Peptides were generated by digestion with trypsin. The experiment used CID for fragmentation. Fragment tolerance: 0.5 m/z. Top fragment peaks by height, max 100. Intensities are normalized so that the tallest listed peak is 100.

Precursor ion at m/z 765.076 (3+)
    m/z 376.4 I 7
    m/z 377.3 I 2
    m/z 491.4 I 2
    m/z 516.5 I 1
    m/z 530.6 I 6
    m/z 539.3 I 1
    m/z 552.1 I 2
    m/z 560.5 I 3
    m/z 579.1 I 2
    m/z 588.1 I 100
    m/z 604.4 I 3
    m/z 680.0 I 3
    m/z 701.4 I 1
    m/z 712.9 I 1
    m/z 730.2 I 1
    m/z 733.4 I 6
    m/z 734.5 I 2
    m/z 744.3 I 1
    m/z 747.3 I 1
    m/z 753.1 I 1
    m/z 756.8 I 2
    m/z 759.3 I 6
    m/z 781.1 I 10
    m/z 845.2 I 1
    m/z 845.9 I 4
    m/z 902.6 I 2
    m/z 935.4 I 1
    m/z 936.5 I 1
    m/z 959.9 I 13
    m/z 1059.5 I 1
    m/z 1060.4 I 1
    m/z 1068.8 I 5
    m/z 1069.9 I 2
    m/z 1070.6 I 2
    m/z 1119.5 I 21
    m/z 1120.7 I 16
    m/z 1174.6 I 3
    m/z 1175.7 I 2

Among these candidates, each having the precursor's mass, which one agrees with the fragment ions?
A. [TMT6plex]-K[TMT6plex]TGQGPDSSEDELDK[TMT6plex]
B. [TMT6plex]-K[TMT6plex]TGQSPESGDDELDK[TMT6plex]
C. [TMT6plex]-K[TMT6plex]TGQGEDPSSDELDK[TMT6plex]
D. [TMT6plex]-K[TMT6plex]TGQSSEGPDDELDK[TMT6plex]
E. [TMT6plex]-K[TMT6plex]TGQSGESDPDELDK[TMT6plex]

Choose C, [TMT6plex]-K[TMT6plex]TGQGEDPSSDELDK[TMT6plex].

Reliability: 0.99
Fragment annotation: 376.4: y1+, 491.4: y2+, 604.4: y3+, 733.4: y4+, 1119.5: y8+, 560.5: y8++, 530.6: b6++, 1174.6: b7+, 588.1: b7++, 680.0: b9++, 781.1: b11++, 959.9: b14++, 759.3: precursor-H2O+++, 377.3: y1+ isotope, 734.5: y4+ isotope, 1120.7: y8+ isotope, 1175.7: b7+ isotope